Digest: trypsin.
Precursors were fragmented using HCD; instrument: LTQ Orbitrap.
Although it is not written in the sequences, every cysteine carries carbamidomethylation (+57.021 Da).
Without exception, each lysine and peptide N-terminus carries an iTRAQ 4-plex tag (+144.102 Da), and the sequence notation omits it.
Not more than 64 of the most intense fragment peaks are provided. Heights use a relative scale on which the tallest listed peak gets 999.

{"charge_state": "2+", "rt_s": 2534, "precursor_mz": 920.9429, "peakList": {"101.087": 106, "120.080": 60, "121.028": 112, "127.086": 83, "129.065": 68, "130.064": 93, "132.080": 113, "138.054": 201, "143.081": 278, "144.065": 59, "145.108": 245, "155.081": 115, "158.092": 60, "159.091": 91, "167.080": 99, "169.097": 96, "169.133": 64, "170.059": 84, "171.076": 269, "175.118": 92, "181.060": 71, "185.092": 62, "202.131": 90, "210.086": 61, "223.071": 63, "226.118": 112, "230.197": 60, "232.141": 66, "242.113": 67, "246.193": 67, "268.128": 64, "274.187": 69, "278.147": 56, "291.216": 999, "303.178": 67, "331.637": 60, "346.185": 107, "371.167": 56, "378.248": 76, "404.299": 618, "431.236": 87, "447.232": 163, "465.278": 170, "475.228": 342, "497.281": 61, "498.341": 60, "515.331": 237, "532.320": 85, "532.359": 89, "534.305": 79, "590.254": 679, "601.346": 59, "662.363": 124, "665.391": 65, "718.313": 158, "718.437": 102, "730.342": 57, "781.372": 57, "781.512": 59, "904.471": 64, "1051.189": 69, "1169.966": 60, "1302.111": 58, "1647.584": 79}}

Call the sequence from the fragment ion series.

Precursor (2+) at m/z 920.9429: neutral mass 1839.871 Da.

Starting from water plus a proton (19.018), the y series reads from the C-terminus:
y1 291.216: +272.198 = K(+144.10)
y2 404.299: +113.083 = L/I
y3 532.359: +128.060 = Q
y4 718.437: +186.078 = W
Step from the last y ion to MH+: 1122.44 = a stretch that the mass alone does not identify

b series, reading in from the N-terminus, initial value a proton (1.007):
b1 232.141: +231.134 = S with the terminal +144.10
b2 346.185: +114.044 = N
b3 475.228: +129.043 = E
b4 590.254: +115.026 = D
b5 718.313: +128.059 = Q

b 718.313 plus y 718.437 differs from the neutral mass plus two protons by 405.14 = a stretch that the mass alone does not identify

So far the sequence reads SNEDQ[gap 405.14]WQLK, with masses in place of the unread parts. Mass does not tell L from I, so L stands for either.

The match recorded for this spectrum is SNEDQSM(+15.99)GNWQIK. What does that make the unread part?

SM(+15.99)GN accounts for the 405.14 gap (calc. 405.132).
Its calculated mass is 1839.866 Da, and the precursor gives 1839.871.

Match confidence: confident
Ion assignments: y1 +K (291.216), y2 +I (404.299), y3 +Q (532.359), y4 +W (718.437), b1 +S (232.141), b2 +N (346.185), b3 +E (475.228), b4 +D (590.254), b5 +Q (718.313), y1-NH3 (274.187), y3-NH3 (515.331), a3 (447.232), Imm-W (159.091)